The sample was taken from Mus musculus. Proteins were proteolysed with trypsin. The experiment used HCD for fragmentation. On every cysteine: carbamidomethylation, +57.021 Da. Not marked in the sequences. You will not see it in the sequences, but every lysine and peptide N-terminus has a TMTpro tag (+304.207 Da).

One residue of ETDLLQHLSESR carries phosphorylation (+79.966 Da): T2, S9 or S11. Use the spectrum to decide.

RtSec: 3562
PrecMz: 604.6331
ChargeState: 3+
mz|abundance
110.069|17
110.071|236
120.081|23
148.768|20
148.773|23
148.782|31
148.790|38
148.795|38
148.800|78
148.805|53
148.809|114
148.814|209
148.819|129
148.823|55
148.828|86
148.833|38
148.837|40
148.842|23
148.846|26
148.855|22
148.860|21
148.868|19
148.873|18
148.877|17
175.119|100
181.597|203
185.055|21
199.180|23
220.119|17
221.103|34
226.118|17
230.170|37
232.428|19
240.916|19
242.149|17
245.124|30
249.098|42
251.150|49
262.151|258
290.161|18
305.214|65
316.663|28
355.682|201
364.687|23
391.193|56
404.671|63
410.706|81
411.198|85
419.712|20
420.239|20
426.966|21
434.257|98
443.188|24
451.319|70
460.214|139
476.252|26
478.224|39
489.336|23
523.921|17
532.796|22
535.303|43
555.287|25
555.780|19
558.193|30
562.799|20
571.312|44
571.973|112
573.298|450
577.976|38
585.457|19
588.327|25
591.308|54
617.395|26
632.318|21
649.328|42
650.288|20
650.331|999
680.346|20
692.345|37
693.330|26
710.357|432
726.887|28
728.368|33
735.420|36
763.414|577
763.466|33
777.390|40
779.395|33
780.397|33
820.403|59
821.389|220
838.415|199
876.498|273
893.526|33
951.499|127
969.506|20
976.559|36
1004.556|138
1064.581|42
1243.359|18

The location is S9: ETDLLQHLS[Phospho]ESR. The fragment evidence, y2 at 262.151 and y3 at 391.193, agrees with S9 but not with S11. Localization to S9 is in line with b3 at 650.331, b4 at 763.414 and b5 at 876.498; localization to T2 is not.

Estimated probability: 99%
Peak labels:
ion	m/z
y1	175.119
y2	262.151
y3	391.193
y4	558.193
y6++	404.671
b1	434.257
b2	535.303
b3	650.331
b4	763.414
b5	876.498
b6	1004.556
b7++	571.312
y2-NH3	245.124
y4-H3PO4	460.214
y5-H3PO4	573.298
y6-H3PO4	710.357
y6-H3PO4++	355.682
y7-H3PO4	838.415
y7-H3PO4++	419.712
y8-H3PO4	951.499
y8-H3PO4++	476.252
y9-H3PO4	1064.581
y9-H3PO4++	532.796
b3-H2O	632.318
b7-NH3++	562.799
b10-H3PO4++	726.887
a4	735.420
a6	976.559
parent-H3PO4+++	571.973
int LQ	242.149
int HL	251.150
immonium H	110.071
whole tag	305.214